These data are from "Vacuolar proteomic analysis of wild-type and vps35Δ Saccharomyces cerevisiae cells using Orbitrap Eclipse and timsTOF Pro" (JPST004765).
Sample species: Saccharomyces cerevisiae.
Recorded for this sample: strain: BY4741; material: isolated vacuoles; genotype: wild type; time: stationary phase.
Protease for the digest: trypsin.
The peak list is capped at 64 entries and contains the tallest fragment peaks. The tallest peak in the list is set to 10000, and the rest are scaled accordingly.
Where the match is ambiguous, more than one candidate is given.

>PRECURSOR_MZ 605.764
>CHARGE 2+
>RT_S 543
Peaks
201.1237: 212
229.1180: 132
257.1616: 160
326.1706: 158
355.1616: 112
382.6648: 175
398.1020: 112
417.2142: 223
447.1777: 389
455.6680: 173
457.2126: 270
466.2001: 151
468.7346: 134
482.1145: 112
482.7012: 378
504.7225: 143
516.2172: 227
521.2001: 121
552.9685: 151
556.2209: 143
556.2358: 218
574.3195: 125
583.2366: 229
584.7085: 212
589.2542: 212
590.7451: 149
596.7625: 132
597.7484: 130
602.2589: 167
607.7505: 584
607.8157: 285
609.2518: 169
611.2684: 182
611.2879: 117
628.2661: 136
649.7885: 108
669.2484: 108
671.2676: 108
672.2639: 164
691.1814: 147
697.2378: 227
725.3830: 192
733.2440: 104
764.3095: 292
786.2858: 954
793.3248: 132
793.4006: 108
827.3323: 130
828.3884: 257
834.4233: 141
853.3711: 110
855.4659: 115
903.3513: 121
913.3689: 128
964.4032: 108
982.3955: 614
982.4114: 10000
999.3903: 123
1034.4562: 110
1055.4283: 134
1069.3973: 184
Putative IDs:
1) IDEEEEFGSR [45%]
Precursor neutral mass: 1209.513 Da
Ions assigned: y8 982.4114; y8-H2O++ 482.7012; a2 201.1237; b2 229.1180; p-H2O++ 596.7625; y7 853.3711; y8-H2O 964.4032